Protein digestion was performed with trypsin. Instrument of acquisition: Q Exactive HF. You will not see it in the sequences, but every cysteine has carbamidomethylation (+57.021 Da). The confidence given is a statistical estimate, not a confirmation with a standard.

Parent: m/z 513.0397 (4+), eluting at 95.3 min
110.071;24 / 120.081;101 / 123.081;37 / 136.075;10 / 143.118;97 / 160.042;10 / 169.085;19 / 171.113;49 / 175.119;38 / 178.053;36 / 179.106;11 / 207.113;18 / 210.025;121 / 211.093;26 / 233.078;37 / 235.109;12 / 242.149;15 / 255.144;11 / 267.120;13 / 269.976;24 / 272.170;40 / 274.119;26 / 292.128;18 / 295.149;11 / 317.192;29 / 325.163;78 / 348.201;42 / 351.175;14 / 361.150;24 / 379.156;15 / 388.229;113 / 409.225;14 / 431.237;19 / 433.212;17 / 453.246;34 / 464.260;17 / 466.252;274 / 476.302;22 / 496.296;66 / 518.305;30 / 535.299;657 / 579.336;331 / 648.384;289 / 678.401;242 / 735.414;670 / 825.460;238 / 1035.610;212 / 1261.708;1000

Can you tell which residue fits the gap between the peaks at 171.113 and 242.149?
The spacing of 71.036 matches alanine (A), whose residue mass is 71.037.

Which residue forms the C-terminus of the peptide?
R, that is, arginine.

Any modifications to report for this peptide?
No reportable modification.

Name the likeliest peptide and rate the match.
AVAAQPLHPEPLFVLGHPR
Posterior probability: 99%

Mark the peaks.
175.12 (y1); 272.17 (y2); 409.23 (y3); 466.25 (y4); 579.34 (y5); 678.40 (y6); 825.46 (y7); 1035.61 (y9); 518.31 (y9^2); 1261.71 (y11); 171.11 (b2); 242.15 (b3); 255.14 (y2-NH3); 143.12 (a2); 348.20 (int(PLH)); 110.07 (imm H); 120.08 (imm F)

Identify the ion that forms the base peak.
At m/z 1261.708: y11, corresponding to the last 11 residues (PEPLFVLGHPR), charge 1+.

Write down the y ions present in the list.
y1, y2, y3, y4, y5, y6, y7, y9 and y11.

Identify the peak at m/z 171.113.
The signal at m/z 171.113 corresponds to b2, namely the first 2 residues (AV), charge 1+.